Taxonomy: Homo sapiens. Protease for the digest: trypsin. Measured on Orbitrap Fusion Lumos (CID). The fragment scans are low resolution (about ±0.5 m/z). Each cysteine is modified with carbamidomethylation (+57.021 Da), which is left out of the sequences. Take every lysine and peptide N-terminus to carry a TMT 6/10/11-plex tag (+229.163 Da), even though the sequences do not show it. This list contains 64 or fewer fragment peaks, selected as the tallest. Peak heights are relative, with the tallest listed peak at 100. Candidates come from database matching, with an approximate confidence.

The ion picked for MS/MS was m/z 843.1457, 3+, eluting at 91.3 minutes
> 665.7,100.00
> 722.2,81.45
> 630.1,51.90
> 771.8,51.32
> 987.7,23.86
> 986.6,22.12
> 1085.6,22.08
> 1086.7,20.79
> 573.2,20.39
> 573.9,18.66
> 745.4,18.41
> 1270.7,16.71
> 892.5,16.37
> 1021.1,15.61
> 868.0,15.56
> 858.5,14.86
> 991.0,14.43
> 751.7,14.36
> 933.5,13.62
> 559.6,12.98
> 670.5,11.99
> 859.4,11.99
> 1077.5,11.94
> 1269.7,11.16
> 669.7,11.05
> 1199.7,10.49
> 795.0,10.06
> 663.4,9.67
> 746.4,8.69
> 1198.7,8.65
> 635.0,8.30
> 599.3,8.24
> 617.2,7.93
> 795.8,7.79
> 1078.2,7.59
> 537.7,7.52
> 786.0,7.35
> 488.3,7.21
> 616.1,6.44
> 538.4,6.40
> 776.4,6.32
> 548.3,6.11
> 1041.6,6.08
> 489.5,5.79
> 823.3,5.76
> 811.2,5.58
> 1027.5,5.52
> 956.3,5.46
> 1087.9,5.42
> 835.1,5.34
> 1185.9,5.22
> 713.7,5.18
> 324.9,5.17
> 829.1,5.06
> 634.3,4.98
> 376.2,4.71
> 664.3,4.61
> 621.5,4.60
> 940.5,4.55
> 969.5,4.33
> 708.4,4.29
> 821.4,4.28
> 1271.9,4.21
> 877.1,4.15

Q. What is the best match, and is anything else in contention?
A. FRDNTPNAIAIVQLQELSLR
Est. probability: 0.99
Other contenders: nothing close

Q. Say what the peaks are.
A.
mz,ion
665.7,b10++
722.2,b11++
630.1,b9++
771.8,b12++
986.6,y8
1085.6,y9
573.2,b8++
745.4,y6
892.5,b14++
858.5,y7
1077.5,b17++
1269.7,y11
746.4,y6 iso1
1198.7,y10
617.2,y5
488.3,y4
324.9,b3++
940.5,y17++
969.5,y8-NH3

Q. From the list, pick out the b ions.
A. b3, b8, b9, b10, b11, b12, b14 and b17.

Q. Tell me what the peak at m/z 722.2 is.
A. m/z 722.2 represents b11++, namely the first 11 residues (FRDNTPNAIAI), charge 2+.